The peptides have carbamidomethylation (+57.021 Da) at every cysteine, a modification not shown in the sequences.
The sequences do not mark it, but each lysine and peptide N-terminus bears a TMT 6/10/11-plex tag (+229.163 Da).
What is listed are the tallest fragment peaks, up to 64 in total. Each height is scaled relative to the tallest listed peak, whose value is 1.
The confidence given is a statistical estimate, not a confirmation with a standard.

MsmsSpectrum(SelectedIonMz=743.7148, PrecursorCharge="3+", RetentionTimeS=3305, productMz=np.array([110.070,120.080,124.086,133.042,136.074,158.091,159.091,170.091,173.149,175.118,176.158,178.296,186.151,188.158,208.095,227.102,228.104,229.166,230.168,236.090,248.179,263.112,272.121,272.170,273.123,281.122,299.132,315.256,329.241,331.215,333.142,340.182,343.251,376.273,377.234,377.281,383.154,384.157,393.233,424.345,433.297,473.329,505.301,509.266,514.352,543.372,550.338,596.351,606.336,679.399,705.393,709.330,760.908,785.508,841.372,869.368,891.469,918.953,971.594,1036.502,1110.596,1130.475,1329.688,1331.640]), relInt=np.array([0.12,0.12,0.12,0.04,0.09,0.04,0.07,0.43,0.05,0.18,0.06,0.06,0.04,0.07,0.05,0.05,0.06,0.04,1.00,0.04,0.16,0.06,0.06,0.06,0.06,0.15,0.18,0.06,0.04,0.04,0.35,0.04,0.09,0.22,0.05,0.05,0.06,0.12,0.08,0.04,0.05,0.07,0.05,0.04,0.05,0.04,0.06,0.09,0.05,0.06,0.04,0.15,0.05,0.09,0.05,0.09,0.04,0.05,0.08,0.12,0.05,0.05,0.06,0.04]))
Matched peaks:
175.12	y1 +R
272.17	y2 +P
785.51	y5 +GVK
971.59	y6 +W
550.34	y7^2 +Q
760.91	y10^2 +CFN
918.95	y13^2 +SND
393.23	b1 +Y
709.33	b4 +SND
869.37	b5 +C
1130.48	b7 +FN
158.09	y1-17
841.37	a5
514.35	internal GVK
120.08	imm(F)
133.04	imm(C(cam))
136.07	imm(Y)
159.09	imm(W)
230.17	tag ion
Assignment: YSNDCFNQWGVKPR (prob. 99%)
Backbone bonds with an ion: 8 of 13
Protein: Lysosomal Pro-X carboxypeptidase (Prcp, Q7TMR0)
Protein's organism: Mus musculus
Neutral mass: 2228.123 Da

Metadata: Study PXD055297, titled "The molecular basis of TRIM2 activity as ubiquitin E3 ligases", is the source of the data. The study covers Homo sapiens and Mus musculus. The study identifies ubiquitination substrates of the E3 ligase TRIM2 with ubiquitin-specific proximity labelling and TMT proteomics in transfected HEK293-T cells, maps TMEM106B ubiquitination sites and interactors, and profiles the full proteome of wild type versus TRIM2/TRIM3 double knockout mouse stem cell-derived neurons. Conditions of this sample: method: TMT isobaric labelling, high pH reversed-phase fractionation, nanoLC-MS/MS DDA; fraction: fraction 3. Protein cleavage by trypsin. Fragmentation | HCD.